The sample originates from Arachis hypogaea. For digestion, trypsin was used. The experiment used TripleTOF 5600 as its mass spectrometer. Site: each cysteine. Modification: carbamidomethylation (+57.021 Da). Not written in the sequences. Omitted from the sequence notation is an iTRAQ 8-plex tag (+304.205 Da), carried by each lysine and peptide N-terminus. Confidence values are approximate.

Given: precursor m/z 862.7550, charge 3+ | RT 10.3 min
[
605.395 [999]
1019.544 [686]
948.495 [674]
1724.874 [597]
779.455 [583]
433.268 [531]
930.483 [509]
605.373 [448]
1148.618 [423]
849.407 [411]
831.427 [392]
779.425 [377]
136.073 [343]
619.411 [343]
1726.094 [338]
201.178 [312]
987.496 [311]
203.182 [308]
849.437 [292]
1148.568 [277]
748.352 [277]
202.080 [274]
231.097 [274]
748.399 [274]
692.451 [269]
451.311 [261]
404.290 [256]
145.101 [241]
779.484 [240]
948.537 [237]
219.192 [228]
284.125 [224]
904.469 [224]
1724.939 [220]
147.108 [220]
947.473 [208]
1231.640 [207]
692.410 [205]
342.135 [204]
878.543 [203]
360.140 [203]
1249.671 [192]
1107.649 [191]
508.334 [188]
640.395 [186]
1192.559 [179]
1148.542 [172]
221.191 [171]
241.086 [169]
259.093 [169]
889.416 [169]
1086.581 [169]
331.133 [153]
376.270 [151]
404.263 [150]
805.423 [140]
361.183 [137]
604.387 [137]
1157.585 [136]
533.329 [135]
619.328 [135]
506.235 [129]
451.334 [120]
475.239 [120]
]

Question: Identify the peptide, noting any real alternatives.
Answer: QGEETVAETEESNVSSPGK, probability 99%

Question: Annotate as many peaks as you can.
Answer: 451.311 -> y1, 508.334 -> y2, 605.395 -> y3, 779.455 -> y5, 433.268 -> b1, 619.328 -> b3, 849.437 -> b5, 948.495 -> b6, 1019.544 -> b7, 1148.568 -> b8, 831.427 -> b5-H2O, 930.483 -> b6-H2O, 360.140 -> int. EET